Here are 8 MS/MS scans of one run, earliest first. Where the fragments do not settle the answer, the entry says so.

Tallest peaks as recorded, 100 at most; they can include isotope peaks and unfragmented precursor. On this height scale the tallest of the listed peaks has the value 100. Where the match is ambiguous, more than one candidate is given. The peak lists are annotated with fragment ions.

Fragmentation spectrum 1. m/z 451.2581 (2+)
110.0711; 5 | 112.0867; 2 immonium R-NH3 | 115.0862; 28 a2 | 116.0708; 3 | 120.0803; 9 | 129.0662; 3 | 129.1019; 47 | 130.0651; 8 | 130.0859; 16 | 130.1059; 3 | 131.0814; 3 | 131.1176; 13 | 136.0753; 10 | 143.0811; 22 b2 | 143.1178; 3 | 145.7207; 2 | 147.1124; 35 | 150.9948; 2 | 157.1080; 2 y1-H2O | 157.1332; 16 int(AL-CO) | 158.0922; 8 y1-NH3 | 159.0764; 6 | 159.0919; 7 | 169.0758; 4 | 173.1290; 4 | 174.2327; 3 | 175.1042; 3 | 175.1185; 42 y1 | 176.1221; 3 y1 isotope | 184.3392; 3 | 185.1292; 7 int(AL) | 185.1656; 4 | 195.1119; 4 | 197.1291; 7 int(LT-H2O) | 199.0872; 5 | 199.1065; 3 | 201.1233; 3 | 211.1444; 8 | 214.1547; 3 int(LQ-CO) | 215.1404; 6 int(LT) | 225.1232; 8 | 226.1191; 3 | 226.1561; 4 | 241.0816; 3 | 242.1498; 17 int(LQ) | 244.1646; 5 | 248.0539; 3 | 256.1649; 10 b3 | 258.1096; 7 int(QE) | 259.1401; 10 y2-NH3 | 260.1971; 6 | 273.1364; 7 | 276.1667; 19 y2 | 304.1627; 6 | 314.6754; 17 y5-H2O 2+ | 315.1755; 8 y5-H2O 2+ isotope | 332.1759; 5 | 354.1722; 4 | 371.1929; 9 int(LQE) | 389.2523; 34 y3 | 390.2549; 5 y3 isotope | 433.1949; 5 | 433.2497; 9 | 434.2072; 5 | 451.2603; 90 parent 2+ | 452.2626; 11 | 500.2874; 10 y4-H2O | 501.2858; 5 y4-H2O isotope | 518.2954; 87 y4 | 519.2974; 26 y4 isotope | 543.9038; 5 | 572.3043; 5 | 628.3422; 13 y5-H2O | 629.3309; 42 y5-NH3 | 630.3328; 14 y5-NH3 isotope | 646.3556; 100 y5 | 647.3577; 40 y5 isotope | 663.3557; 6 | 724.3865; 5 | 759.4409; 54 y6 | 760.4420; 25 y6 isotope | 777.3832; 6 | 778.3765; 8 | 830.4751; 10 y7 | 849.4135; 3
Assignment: AALQELTR - 99%
Elemental formula: C38H68N12O13; Matched intensity: 70%; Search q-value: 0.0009

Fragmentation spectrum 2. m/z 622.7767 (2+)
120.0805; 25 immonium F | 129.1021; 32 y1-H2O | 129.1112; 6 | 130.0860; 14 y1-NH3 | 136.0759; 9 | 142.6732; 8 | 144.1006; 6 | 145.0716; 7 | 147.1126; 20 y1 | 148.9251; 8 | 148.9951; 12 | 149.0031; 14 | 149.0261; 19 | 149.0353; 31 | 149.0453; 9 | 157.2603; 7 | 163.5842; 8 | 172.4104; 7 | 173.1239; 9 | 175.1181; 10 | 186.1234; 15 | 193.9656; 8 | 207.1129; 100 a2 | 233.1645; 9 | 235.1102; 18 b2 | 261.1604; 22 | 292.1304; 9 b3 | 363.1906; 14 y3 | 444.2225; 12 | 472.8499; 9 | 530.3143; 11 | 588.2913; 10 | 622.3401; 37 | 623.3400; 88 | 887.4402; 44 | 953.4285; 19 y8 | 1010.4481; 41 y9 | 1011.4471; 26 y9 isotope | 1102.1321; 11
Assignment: SFGSTC(cm)QLSEK - 90%
Elemental formula: C51H81N13O21S; Matched intensity: 42%; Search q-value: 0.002

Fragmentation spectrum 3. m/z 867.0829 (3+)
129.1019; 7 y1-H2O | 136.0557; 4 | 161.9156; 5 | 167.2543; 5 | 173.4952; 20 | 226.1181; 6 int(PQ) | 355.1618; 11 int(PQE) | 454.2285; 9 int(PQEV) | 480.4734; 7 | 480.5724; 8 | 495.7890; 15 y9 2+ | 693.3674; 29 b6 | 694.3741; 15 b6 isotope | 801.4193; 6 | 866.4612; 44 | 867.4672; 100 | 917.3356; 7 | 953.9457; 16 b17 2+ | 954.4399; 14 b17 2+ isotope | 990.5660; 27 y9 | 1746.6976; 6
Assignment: (pyro)-QKPQEVPQENGM(ox)EDPSISFSKPK - 60%

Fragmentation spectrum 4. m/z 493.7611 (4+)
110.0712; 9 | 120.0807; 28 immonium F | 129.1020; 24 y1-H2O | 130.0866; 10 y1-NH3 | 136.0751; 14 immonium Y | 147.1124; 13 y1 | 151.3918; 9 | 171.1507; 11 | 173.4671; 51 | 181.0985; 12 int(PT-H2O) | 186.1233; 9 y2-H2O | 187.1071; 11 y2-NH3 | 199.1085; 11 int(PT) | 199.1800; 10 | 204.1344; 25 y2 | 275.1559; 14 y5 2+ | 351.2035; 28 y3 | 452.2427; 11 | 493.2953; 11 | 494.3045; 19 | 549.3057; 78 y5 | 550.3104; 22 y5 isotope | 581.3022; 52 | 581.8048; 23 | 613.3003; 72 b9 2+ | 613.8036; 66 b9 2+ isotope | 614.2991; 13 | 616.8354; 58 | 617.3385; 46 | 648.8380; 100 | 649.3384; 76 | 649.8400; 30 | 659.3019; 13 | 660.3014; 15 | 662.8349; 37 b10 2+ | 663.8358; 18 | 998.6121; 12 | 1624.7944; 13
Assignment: M(ox)QYNRRFVNVVPTFGK - 90%
Elemental formula: C89H138N26O23S; Matched intensity: 44%; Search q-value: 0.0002

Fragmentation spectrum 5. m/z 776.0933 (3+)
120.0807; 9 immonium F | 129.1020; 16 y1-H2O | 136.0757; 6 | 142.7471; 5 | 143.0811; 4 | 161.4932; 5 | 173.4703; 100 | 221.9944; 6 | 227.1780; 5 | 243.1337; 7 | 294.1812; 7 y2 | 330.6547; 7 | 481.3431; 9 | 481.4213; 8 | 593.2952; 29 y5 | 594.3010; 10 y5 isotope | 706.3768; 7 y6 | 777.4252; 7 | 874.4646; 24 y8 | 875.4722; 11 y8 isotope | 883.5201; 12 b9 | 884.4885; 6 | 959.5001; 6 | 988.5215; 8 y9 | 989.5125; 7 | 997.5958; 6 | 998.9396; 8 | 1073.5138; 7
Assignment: KLPGTTLTALEAAANPALPSDFK - 90%
Elemental formula: C105H172N26O33; Matched intensity: 39%; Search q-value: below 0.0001

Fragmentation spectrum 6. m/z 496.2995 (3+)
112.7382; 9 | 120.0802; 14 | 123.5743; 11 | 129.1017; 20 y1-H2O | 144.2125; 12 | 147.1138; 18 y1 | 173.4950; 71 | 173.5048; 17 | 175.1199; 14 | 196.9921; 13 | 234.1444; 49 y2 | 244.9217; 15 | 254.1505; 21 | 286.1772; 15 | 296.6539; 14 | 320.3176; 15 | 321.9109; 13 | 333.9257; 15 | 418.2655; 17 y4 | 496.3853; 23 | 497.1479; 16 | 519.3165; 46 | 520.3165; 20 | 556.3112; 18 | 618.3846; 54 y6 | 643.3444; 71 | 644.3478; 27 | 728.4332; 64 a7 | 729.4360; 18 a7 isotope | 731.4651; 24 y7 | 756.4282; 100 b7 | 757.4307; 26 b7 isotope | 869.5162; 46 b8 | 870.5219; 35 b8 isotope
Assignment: ESALLNKLSILASK - 90%
Elemental formula: C66H119N17O21; Matched intensity: 49%; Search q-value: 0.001

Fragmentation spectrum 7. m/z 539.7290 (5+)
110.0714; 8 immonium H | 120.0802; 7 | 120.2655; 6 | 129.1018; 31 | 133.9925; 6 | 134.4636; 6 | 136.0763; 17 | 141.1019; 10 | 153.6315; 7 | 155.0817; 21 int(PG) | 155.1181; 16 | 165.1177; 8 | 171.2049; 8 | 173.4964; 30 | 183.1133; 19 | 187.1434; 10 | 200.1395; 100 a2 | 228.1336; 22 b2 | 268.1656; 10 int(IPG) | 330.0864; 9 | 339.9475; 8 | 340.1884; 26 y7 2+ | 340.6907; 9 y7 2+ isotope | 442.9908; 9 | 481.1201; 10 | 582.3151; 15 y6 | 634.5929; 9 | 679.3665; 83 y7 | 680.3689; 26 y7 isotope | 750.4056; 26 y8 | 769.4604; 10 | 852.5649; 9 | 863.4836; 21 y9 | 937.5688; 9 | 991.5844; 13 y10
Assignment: NIPGITLLNVSKLNILKLAPGGHVGR - 60%

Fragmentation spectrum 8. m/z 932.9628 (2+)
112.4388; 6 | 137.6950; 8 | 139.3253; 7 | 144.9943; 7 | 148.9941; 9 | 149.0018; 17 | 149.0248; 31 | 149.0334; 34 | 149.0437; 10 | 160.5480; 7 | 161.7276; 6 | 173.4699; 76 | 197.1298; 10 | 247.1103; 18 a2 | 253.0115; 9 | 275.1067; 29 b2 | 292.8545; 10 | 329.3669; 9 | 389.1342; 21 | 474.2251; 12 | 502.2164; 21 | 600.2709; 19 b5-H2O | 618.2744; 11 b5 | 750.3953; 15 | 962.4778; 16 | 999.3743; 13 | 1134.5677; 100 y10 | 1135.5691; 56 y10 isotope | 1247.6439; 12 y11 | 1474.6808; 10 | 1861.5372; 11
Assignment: C(cm)LLTELPSFLC(cm)VASPR - 60%

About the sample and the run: organism=Homo sapiens. Conditions of this sample: material: immortalized podocytes, streptavidin pulldown. Digestion: trypsin. Instrument | Orbitrap Fusion.